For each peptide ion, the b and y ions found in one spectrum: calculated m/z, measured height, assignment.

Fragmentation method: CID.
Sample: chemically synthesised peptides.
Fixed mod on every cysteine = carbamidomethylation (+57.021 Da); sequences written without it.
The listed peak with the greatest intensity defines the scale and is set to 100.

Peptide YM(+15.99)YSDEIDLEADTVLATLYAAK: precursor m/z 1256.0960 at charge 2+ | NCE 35
[1593.837]=100 "y15" / [1236.683]=96 "y12"
[1365.726]=93 "y13" / [850.503]=52 "y8"
[1165.646]=51 "y11" / [1478.810]=43 "y14"
[737.419]=31 "y7" / [1050.619]=28 "y10"
[1706.921]=27 "y16" / [1033.382]=24 "b8"
[1146.466]=24 "b9" / [666.382]=23 "y6"
[918.355]=20 "b7" / [949.572]=19 "y9"
[1275.509]=14 "b10" / [1346.546]=13 "b11"
[565.334]=12 "y5" / [853.964]=12 "y16++"
[1461.573]=12 "b12" / [452.250]=11 "y4"
[1661.689]=11 "b14" / [1835.964]=11 "y17"
[676.228]=9 "b5" / [805.271]=9 "b6"
[1950.991]=8 "y18" / [1845.810]=7 "b16"
[1101.047]=6 "y20++" / [1562.620]=6 "b13"
[1774.773]=6 "b15" / [474.169]=4 "b3"
[1019.515]=4 "y19++" / [561.201]=3 "b4"
[1174.564]=3 "y21++" / [1946.858]=3 "b17"
[975.999]=2 "y18++"

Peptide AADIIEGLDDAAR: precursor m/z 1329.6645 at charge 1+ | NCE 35
[1072.563]=100 "y10" / [717.353]=37 "y7"
[1187.590]=15 "y11" / [432.220]=13 "y4"
[959.479]=4 "y9" / [846.395]=3 "y8"
[547.247]=2 "y5" / [660.331]=2 "y6"
[670.341]=2 "b7" / [783.425]=2 "b8"
[1013.479]=1 "b10" / [1155.553]=1 "b12"

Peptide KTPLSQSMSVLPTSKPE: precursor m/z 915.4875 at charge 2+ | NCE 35
[1172.634]=100 "b11" / [658.341]=50 "y6"
[800.916]=34 "y15++" / [1059.550]=24 "b10"
[771.425]=19 "y7" / [527.319]=15 "b5"
[841.961]=15 "b16++" / [1585.862]=13 "b15"
[851.440]=11 "y16++" / [957.525]=10 "y9"
[1600.825]=10 "y15" / [1175.598]=9 "y11"
[1370.735]=9 "b13" / [1390.688]=9 "y13"
[1457.767]=9 "b14" / [793.435]=7 "b15++"
[873.450]=7 "b8" / [870.493]=5 "y8"
[460.240]=4 "y4" / [655.377]=4 "b6"
[960.482]=4 "b9" / [1088.566]=4 "y10"
[373.208]=3 "y3" / [729.387]=3 "b14++"
[742.409]=3 "b7" / [1303.656]=3 "y12"
[327.203]=2 "b3" / [561.288]=2 "y5"
[635.347]=2 "b12++" / [1269.687]=2 "b12"
[695.848]=1 "y13++" / [1701.873]=1 "y16"

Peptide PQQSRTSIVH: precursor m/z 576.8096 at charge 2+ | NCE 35
[997.543]=100 "b9" / [898.474]=27 "b8"
[927.501]=13 "y8" / [255.145]=10 "y2"
[499.275]=10 "b9++" / [449.741]=9 "b8++"
[441.209]=7 "b4" / [528.283]=7 "y9++"
[799.442]=6 "y7" / [226.119]=4 "b2"
[393.199]=3 "b7++" / [597.310]=3 "b5"
[785.390]=3 "b7" / [354.177]=2 "b3"
[455.261]=2 "y4" / [464.254]=2 "y8++"
[556.309]=2 "y5" / [698.358]=2 "b6"
[712.410]=1 "y6"

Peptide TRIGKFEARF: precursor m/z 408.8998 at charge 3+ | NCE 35
[522.267]=100 "y4" / [393.224]=96 "y3"
[556.357]=94 "b5" / [352.216]=54 "b6++"
[669.336]=46 "y5" / [335.171]=44 "y5++"
[428.262]=35 "b4" / [261.637]=27 "y4++"
[484.272]=19 "y8++" / [258.156]=17 "b2"
[129.582]=15 "b2++" / [371.240]=12 "b3"
[186.124]=10 "b3++" / [166.086]=8 "y1"
[278.682]=8 "b5++" / [530.307]=8 "b9++"
[322.187]=4 "y2" / [214.634]=2 "b4++"
[416.737]=2 "b7++"

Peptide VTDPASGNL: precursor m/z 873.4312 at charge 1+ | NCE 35
[558.288]=100 "y6" / [742.337]=90 "b8"
[673.315]=44 "y7" / [628.294]=29 "b7"
[571.272]=13 "b6" / [484.240]=12 "b5"
[774.363]=3 "y8" / [390.198]=2 "y4"
[316.150]=1 "b3" / [413.203]=1 "b4"

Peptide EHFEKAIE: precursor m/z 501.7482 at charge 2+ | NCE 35
[736.388]=100 "y6" / [414.177]=55 "b3"
[428.222]=49 "b7++" / [437.227]=45 "y7++"
[589.319]=45 "y5" / [267.109]=37 "b2"
[460.277]=27 "y4" / [855.436]=22 "b7"
[148.060]=20 "y1" / [742.352]=14 "b6"
[261.145]=12 "y2" / [371.680]=10 "b6++"
[543.220]=8 "b4" / [332.182]=4 "y3"
[671.315]=4 "b5" / [230.642]=2 "y4++"

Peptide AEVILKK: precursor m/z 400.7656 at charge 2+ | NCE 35
[600.444]=100 "y5" / [201.087]=60 "b2"
[501.376]=47 "y4" / [365.247]=43 "y6++"
[300.726]=23 "y5++" / [300.155]=21 "b3"
[388.292]=16 "y3" / [526.324]=11 "b5"
[147.113]=9 "y1" / [413.239]=9 "b4"
[275.208]=6 "y2" / [327.713]=3 "b6++"
[729.487]=3 "y6"

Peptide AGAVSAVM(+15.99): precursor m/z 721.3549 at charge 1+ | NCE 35
[556.309]=100 "b7" / [457.241]=56 "b6"
[423.191]=34 "y4" / [265.122]=13 "y2"
[336.159]=11 "y3" / [522.259]=11 "y5"
[593.296]=5 "y6" / [299.171]=4 "b4"
[386.203]=4 "b5"

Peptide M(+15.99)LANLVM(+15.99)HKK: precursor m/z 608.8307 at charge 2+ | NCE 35
[559.291]=100 "b5" / [658.370]=71 "y5"
[535.313]=57 "y9++" / [885.497]=57 "y7"
[956.535]=57 "y8" / [332.164]=43 "b3"
[1070.549]=43 "b9" / [261.127]=29 "b2"
[412.267]=29 "y3" / [478.771]=29 "y8++"
[771.455]=29 "y6" / [942.454]=29 "b8"
[446.207]=14 "b4"

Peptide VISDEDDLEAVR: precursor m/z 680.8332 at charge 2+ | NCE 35
[1148.507]=100 "y10" / [817.405]=21 "y7"
[574.757]=19 "y10++" / [474.267]=14 "y4"
[1186.547]=14 "b11" / [659.288]=13 "b6"
[1061.475]=12 "y9" / [345.224]=10 "y3"
[587.351]=10 "y5" / [702.378]=10 "y6"
[631.299]=9 "y11++" / [774.315]=9 "b7"
[946.448]=9 "y8" / [887.399]=8 "b8"
[213.160]=7 "b2" / [544.261]=7 "b5"
[1016.442]=6 "b9" / [274.187]=4 "y2"
[1087.479]=4 "b10" / [415.219]=3 "b4"
[473.727]=3 "y8++" / [300.192]=2 "b3"

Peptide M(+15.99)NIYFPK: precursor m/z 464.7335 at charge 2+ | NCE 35
[554.297]=100 "y4" / [244.166]=60 "y2"
[375.170]=55 "b3" / [667.381]=46 "y5"
[391.234]=45 "y3" / [262.086]=37 "b2"
[685.301]=24 "b5" / [538.233]=15 "b4"
[781.424]=13 "y6" / [147.113]=7 "y1"
[782.354]=7 "b6" / [277.652]=2 "y4++"
[334.194]=1 "y5++"

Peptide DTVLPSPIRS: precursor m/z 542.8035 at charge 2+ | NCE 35
[656.373]=100 "y6" / [429.234]=52 "b4"
[316.150]=26 "b3" / [769.457]=16 "y7"
[385.232]=7 "y7++" / [490.282]=5 "b9++"
[328.690]=4 "y6++" / [434.766]=3 "y8++"
[472.288]=3 "y4" / [526.287]=3 "b5"
[559.320]=3 "y5" / [868.525]=3 "y8"
[217.082]=2 "b2" / [485.290]=2 "y9++"
[613.319]=1 "b6"

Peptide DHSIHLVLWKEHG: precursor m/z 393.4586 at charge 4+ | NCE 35
[385.203]=100 "y6++" / [491.279]=35 "y8++"
[440.247]=31 "y11+++" / [367.866]=28 "b9+++"
[373.542]=19 "y9+++" / [342.141]=17 "y3"
[352.180]=15 "b6++" / [458.256]=13 "b8++"
[559.809]=13 "y9++" / [295.638]=12 "b5++"
[434.737]=12 "y7++" / [470.236]=12 "y4"
[253.093]=11 "b2" / [401.714]=11 "b7++"
[213.098]=9 "y2" / [411.236]=8 "y10+++"
[499.265]=7 "b12+++" / [590.268]=7 "b5"
[656.315]=7 "y5" / [453.209]=6 "b4"
[769.399]=6 "y6" / [328.661]=5 "y5++"
[235.622]=4 "y4++" / [551.296]=4 "b9++"
[227.108]=3 "b4++" / [485.933]=3 "y12+++"
[290.161]=2 "y7+++" / [340.125]=2 "b3"
[802.421]=2 "b7" / [915.505]=2 "b8"
[305.840]=1 "b8+++" / [327.855]=1 "y8+++"
[703.352]=1 "b6"